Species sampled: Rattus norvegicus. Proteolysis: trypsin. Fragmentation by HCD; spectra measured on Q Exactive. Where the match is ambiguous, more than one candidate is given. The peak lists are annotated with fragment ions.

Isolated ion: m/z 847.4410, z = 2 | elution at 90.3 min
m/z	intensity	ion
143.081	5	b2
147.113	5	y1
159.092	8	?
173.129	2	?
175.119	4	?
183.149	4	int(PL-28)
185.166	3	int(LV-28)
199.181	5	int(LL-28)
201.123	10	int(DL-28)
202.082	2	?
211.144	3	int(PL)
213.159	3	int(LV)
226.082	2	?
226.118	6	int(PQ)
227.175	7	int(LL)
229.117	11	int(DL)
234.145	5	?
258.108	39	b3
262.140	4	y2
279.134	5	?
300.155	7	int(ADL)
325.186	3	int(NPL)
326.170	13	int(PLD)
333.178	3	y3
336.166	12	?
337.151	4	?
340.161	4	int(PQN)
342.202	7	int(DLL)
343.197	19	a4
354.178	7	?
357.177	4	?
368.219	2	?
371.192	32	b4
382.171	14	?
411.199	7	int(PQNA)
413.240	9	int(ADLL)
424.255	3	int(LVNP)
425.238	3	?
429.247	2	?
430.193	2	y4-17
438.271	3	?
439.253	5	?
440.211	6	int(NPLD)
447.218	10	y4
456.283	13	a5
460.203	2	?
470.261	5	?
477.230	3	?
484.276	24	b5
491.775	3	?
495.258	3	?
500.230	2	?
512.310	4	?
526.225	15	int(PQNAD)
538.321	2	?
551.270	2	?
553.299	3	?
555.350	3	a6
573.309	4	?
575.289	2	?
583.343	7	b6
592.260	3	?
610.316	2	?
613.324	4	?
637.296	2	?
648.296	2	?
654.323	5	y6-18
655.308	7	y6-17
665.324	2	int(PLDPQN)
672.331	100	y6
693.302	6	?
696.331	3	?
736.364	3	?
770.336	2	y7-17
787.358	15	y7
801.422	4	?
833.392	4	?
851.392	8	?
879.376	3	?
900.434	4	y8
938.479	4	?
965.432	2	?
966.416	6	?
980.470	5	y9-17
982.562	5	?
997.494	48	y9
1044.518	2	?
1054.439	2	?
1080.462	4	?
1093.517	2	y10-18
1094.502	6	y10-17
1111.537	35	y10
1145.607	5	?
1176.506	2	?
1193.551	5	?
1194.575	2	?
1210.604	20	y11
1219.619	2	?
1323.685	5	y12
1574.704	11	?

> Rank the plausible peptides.
* AADLLVNPLDPQNADK (99%)

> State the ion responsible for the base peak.
Ion y6 is the peak at m/z 672.331: the last 6 residues (PQNADK), charge 1+.